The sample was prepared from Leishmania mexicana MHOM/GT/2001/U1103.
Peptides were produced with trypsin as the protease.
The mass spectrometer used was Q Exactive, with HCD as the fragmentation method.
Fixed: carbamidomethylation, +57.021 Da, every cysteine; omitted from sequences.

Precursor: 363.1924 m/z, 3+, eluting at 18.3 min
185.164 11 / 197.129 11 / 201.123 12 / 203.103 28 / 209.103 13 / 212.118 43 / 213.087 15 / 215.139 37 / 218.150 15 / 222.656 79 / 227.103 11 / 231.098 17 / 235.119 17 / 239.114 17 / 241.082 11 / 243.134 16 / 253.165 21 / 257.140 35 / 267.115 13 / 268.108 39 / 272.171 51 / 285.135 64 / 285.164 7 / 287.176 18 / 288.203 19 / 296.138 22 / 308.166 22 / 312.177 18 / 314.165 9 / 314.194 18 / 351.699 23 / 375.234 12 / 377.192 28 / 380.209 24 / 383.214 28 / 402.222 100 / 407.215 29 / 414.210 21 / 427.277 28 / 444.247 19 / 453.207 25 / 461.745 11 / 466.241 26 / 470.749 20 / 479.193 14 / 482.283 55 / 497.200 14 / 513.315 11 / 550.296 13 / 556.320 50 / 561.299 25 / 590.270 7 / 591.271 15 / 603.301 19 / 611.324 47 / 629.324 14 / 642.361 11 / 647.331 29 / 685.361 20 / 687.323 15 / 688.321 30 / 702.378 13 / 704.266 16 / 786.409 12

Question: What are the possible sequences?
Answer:
- FHTEELRR, 0.99

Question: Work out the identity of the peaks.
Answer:
y(6)++	402.222
y(3)++	222.656
b(2)	285.135
y(4)-NH3	556.320
a(2)	257.140
y(3)-NH3	427.277
y(5)++	351.699
y(5)-NH3	685.361
y(7)++	470.749
y(2)-NH3	314.194
y(4)++	287.176
int(HTEE)	497.200
y(6)-NH3	786.409
y(7)-H2O++	461.745